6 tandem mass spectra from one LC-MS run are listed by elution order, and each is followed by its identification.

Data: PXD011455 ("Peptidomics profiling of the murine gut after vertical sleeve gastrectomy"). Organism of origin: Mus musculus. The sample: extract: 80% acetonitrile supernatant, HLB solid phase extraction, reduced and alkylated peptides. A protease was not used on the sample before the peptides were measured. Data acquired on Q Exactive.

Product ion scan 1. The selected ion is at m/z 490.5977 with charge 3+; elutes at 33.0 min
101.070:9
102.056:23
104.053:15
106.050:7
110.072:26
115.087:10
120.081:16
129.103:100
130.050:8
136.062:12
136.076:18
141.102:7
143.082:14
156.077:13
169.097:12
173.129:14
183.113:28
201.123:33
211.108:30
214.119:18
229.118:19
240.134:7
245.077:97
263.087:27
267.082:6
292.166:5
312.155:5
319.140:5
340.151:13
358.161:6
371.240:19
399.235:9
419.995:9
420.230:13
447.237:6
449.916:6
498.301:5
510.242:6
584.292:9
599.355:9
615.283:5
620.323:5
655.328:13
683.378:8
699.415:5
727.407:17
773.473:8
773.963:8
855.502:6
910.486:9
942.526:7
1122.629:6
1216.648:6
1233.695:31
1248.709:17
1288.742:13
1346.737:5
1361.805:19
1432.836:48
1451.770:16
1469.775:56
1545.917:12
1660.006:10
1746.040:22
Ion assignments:
mz,ion
106.050,y1
615.283,y5
130.050,b1
399.235,b3
498.301,b4
599.355,b5
727.407,b6
855.502,b7
942.526,b8
1233.695,b10
510.242,y4-H2O
1216.648,b10-NH3
1346.737,b11-H2O
102.056,a1
371.240,a3
699.415,a6
1469.775,precursor
101.070,imm(Q)
104.053,imm(M)
136.076,imm(Y)
Best candidate: [Acetyl]-SIRVTQKSYKMS (secure, 99%)
PTMs: acetylation on the N-terminus
Chemical formula: C63H108N18O20S
Taxon: Mus musculus
Measured neutral mass: 1468.771 Da

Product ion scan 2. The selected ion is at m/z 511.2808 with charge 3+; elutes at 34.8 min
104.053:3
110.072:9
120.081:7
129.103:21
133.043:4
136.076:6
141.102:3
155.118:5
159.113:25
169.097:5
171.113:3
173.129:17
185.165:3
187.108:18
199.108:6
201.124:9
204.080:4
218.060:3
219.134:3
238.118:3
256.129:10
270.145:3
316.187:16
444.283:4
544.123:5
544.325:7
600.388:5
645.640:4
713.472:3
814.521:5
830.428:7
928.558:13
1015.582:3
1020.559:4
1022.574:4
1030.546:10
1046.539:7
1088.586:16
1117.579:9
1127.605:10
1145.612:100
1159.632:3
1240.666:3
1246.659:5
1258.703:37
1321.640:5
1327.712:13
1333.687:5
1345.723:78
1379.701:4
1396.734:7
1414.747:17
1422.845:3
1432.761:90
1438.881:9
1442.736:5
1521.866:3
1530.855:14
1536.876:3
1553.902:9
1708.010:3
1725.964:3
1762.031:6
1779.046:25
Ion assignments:
mz,ion
219.134,y2
316.187,y3
444.283,y4
600.388,y5
713.472,y6
814.521,y7
928.558,y8
1088.586,y9
1145.612,y10
1258.703,y11
1345.723,y12
1432.761,y13
187.108,b2
1414.747,b13
201.124,y2-H2O
1127.605,y10-H2O
1240.666,y11-H2O
1327.712,y12-H2O
169.097,b2-H2O
256.129,b3-H2O
1396.734,b13-H2O
159.113,a2
171.113,LG internal
199.108,PT internal
218.060,GC[Carbamidomethyl] internal
133.043,imm(C(cam))
Best candidate: VSSLGC[Carbamidomethyl]NTLRKPTV (secure, 99%)
PTMs: carbamidomethylation on C6
Chemical formula: C64H114N20O21S
Taxon: Mus musculus
Measured neutral mass: 1530.821 Da

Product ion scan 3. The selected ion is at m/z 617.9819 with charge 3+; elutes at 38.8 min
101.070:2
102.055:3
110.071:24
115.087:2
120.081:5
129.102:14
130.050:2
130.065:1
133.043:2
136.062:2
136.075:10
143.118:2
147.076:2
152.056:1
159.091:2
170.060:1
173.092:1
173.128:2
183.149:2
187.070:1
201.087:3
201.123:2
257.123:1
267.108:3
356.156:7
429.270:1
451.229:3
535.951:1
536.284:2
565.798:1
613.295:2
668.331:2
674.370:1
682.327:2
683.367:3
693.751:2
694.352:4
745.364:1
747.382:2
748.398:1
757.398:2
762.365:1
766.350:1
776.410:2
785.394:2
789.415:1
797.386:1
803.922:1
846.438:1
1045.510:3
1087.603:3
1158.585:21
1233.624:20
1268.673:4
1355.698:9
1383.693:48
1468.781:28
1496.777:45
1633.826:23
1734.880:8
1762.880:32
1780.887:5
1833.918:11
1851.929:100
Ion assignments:
mz,ion
356.156,y3
694.352,y6
747.382,y14^2
1045.510,b10
1158.585,b11
1383.693,b13
1496.777,b14
1633.826,b15
1762.880,b16
201.087,y2-H2O
451.229,y4-H2O
1355.698,a13
1468.781,a14
1734.880,a16
1851.929,precursor
267.108,HE internal
101.070,imm(Q)
102.055,imm(E)
110.071,imm(H)
Best candidate: DRSASRDSGLLPQIHEA (probable, 90%)
PTMs: none
Chemical formula: C76H126N26O28
Taxon: Mus musculus
Measured neutral mass: 1850.924 Da

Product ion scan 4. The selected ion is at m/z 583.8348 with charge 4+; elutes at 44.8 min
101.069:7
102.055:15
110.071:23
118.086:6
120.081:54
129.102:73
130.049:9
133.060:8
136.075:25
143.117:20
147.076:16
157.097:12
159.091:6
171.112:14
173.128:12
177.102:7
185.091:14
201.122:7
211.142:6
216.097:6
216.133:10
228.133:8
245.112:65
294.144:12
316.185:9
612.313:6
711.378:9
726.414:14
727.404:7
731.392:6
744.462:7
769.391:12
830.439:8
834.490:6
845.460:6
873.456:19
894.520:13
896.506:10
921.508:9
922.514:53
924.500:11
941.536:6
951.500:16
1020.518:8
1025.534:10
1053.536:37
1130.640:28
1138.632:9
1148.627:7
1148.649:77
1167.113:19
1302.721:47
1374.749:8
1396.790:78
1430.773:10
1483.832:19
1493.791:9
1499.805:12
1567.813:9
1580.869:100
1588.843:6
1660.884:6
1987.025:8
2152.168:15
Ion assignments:
mz,ion
744.462,y7
834.490,b8
1148.649,b11
1302.721,b13
1430.773,b15
1588.843,b17
830.439,b18^2
941.536,y10-H2O
120.081,b2-NH3^2
1130.640,b11-H2O
1499.805,b16-H2O
216.097,AGS internal
101.069,imm(Q)
110.071,imm(H)
Best candidate: RVLLGAHSLSNPGAGSAAVQVSKL (probable, 90%)
PTMs: none
Chemical formula: C101H174N32O31
Taxon: Mus musculus
Measured neutral mass: 2331.310 Da

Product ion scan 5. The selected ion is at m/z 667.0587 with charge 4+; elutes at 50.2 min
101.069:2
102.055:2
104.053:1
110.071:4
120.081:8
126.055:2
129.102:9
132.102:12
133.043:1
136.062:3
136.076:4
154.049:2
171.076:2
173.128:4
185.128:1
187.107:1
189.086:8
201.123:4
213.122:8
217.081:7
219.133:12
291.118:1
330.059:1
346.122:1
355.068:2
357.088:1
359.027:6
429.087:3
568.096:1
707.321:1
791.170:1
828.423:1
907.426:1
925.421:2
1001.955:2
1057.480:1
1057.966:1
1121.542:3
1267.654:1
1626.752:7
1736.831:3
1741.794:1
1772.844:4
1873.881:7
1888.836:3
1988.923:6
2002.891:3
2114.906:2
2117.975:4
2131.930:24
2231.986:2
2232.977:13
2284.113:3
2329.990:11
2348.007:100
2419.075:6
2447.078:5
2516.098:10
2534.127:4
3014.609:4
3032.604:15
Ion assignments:
mz,ion
132.102,y1
219.133,y2
217.081,b2
346.122,b3
1736.831,b15
1873.881,b16
1988.923,b17
2117.975,b18
2232.977,b19
2348.007,b20
2447.078,b21
2534.127,b22
201.123,y2-H2O
2329.990,b20-H2O
2516.098,b22-H2O
189.086,a2
2419.075,a21
187.107,VS internal
102.055,imm(E)
110.071,imm(H)
120.081,imm(F)
Best candidate: SEENFDGNRVFRVSVHDEDDVSL (probable, 90%)
PTMs: none
Chemical formula: C112H169N33O43
Taxon: Mus musculus
Measured neutral mass: 2664.206 Da

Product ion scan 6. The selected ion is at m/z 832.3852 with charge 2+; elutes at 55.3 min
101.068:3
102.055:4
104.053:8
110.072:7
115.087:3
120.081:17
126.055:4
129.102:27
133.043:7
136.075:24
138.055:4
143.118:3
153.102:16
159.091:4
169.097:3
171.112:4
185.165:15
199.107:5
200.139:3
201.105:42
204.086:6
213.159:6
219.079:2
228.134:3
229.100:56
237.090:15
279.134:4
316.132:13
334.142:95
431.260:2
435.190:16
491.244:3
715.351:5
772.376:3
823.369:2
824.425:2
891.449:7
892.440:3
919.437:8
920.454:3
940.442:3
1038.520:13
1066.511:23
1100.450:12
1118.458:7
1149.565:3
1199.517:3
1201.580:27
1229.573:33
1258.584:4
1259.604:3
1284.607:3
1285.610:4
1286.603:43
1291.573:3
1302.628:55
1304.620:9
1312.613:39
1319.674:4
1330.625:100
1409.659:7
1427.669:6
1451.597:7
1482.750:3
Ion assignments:
mz,ion
237.090,y2
334.142,y3
435.190,y4
1291.573,y11
1451.597,y12
213.159,b2
715.351,b6
772.376,b7
919.437,b8
1066.511,b9
1229.573,b10
1330.625,b11
1427.669,b12
219.079,y2-H2O
316.132,y3-H2O
1312.613,b11-H2O
1409.659,b12-H2O
185.165,a2
891.449,a8
1038.520,a9
1201.580,a10
1302.628,a11
823.369,precursor-H2O^2
171.112,TP-CO internal
199.107,TP internal
201.105,PM-CO internal
229.100,PM internal
102.055,imm(E)
104.053,imm(M)
120.081,imm(F)
133.043,imm(C(cam))
136.075,imm(Y)
Best candidate: LVC[Carbamidomethyl]GERGFFYTPMS (secure, 99%)
PTMs: carbamidomethylation on C3
Chemical formula: C75H110N18O21S2
Taxon: Mus musculus
Measured neutral mass: 1662.756 Da